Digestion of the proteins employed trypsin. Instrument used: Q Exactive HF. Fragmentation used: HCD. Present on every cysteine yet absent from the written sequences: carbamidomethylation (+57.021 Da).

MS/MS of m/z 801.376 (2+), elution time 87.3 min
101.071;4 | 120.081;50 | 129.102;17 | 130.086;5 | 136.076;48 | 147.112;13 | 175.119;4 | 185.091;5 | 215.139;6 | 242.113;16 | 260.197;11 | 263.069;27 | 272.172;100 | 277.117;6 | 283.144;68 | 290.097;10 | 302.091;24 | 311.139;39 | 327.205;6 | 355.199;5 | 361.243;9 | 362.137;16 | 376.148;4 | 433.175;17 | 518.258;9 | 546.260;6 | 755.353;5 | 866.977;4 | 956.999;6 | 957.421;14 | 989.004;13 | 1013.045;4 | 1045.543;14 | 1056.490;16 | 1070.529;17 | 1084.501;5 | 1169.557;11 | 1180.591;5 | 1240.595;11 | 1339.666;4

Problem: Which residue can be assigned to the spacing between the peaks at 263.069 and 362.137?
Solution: gap=99.068; residue=valine (V); residue mass=99.068

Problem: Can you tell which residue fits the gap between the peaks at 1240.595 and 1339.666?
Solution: The residue matching the gap of 99.071 is valine (V), residue mass 99.068.

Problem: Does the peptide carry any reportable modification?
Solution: Yes. To report: oxidation on M2.

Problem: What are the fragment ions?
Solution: 147.112 (y1) | 755.353 (y7) | 957.421 (y9) | 1056.490 (y10) | 1169.557 (y11) | 1240.595 (y12) | 1339.666 (y13) | 263.069 (b2) | 362.137 (b3) | 433.175 (b4) | 546.260 (b5) | 129.102 (y1-H2O) | 130.086 (y1-NH3) | 136.076 (imm. Y)

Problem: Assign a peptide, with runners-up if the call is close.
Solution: DM[+15.9949]VALVSDGVSDYSK - 0.90

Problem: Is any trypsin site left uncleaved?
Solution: None present.